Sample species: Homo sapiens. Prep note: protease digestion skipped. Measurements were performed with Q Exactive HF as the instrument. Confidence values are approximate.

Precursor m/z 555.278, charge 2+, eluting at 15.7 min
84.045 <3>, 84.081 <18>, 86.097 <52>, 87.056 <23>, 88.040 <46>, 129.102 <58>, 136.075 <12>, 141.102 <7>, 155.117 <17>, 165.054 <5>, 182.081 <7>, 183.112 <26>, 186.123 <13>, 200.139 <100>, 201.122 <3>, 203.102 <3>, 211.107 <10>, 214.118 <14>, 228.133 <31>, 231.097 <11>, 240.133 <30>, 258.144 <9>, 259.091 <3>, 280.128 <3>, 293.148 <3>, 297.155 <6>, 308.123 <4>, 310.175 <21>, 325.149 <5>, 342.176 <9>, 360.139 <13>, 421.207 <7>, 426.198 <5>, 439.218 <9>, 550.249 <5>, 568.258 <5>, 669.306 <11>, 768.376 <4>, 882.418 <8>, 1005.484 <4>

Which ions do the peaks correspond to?
- 182.081: y1
- 310.175: y2
- 439.218: y3
- 568.258: y4
- 669.306: y5
- 768.376: y6
- 882.418: y7
- 228.133: b2
- 342.176: b3
- 293.148: y2-NH3
- 421.207: y3-H2O
- 550.249: y4-H2O
- 211.107: b2-NH3
- 325.149: b3-NH3
- 87.056: a1
- 200.139: a2
- 183.112: int VT-H2O
- 186.123: int NV-CO
- 201.122: int VT
- 203.102: int TE-CO
- 214.118: int NV
- 231.097: int TE
- 240.133: int EK-H2O
- 258.144: int EK
- 259.091: int EE
- 360.139: int TEE
- 84.045: immonium E-H2O
- 84.081: immonium K-NH3
- 86.097: immonium L/I
- 136.075: immonium Y

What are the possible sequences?
* NLNVTEEKY (0.99)

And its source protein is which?
Superoxide dismutase [Mn], mitochondrial (SOD2, P04179), residues 61 to 69.

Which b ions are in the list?
b2 and b3.

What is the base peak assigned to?
Peak at m/z 200.139, assigned a2: the first 2 residues (NL), charge 1+, minus CO.